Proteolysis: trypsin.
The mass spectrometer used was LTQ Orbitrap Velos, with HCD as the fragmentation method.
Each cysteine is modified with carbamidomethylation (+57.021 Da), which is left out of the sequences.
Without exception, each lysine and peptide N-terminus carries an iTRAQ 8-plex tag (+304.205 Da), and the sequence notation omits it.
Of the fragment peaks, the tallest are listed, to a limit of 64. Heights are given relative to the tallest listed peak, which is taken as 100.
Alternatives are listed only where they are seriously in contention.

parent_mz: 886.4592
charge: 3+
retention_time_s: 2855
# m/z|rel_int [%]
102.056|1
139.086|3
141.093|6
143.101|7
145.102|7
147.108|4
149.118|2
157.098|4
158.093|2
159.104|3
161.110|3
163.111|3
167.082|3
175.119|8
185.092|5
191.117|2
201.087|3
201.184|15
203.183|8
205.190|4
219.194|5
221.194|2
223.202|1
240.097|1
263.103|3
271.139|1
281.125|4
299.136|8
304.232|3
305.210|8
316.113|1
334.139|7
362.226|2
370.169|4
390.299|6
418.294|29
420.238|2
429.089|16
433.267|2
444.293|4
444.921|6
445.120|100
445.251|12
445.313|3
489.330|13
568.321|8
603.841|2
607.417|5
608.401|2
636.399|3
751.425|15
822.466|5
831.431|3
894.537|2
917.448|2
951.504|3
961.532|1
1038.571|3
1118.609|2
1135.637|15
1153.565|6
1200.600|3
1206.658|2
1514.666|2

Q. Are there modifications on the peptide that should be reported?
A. No, none.

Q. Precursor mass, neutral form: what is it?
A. 2656.356 Da, obtained as 3 × (m/z − 1.00728).

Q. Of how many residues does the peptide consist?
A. 20 residues.

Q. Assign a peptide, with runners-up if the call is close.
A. IAFDAESDPSNAPGSGTEKR
Reliability: very strong, 99%

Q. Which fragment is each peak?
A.
418.294	b1
751.425	b4
1135.637	y8
489.330	b2
568.321	y8^2+
305.210	whole tag
299.136	internal PSN
175.119	y1
334.139	internal AFD
390.299	a1
1153.565	b8
607.417	y2
822.466	b5
281.125	internal PSN-H2O
370.169	internal PSNA
636.399	b3
951.504	b6
608.401	a3
1206.658	y9
158.093	y1-NH3
1118.609	y8-NH3
603.841	y9^2+
894.537	y5
102.056	immonium E
316.113	internal DAE